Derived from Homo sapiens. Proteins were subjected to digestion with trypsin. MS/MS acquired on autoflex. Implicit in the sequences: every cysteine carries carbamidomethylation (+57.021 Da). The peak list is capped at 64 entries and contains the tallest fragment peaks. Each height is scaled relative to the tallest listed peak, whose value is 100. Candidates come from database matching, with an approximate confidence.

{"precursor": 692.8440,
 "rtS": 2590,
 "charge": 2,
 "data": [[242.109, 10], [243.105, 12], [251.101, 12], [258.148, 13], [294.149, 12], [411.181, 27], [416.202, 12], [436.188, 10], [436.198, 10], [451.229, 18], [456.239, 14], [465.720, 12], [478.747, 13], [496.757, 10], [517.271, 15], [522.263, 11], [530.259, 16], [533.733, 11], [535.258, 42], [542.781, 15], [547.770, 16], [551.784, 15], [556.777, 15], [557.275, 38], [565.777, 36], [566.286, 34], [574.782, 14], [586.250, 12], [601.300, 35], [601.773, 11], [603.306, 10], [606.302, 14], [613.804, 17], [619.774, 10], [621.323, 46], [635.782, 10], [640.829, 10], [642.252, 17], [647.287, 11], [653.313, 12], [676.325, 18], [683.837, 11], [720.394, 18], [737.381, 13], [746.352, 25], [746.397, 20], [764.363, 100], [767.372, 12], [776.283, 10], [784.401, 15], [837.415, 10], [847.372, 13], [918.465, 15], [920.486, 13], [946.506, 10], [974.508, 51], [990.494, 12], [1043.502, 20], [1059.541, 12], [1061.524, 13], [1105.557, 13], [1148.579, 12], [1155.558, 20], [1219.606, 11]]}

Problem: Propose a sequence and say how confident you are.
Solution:
  ASAPNSHVPLSSAF, near certain, 99%

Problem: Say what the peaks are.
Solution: y4 411.18; y6 621.32; y7 720.39; y11 1155.56; y12++ 613.80; b8 764.36; b10 974.51; b11 1061.52; b12 1148.58; b12++ 574.78; b13 1219.61; y6-H2O 603.31; b7-H2O 647.29; b8-H2O 746.35; b10-H2O++ 478.75; b11-H2O 1043.50; b11-H2O++ 522.26; b12-H2O++ 565.78; b13-H2O++ 601.30; a10 946.51; parent-H2O++ 683.84; int PNSH 436.19; int PLSSA 456.24; int PNSHV 535.26